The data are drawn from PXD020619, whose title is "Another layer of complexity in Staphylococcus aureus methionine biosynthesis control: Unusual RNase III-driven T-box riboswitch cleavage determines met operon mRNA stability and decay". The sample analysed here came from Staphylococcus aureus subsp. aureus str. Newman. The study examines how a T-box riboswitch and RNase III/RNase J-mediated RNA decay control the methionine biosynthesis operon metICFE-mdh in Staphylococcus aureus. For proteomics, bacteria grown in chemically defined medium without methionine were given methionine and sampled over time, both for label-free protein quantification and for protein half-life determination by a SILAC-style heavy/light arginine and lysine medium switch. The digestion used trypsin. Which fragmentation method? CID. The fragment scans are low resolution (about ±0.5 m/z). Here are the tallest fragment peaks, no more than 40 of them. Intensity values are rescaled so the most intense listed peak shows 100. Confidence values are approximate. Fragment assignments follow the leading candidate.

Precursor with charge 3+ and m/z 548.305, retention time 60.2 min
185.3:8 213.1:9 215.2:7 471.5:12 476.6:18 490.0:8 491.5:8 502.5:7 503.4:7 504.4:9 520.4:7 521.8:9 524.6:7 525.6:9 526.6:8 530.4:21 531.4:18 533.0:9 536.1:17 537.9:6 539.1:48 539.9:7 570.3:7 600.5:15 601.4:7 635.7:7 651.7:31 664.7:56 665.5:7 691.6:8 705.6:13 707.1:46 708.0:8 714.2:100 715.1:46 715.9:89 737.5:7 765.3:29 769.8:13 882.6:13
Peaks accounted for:
213.1 b2
504.4 b4
521.8 b9(2+)
570.3 y10(2+)
651.7 y11(2+)
715.9 y12(2+)
765.3 y13(2+)
Candidate: IVQYGK[Label:13C(6)15N(2)]ETDGYILK[Label:13C(6)15N(2)]
Confidence in the match: 50%
Precursor neutral mass: 1641.893 Da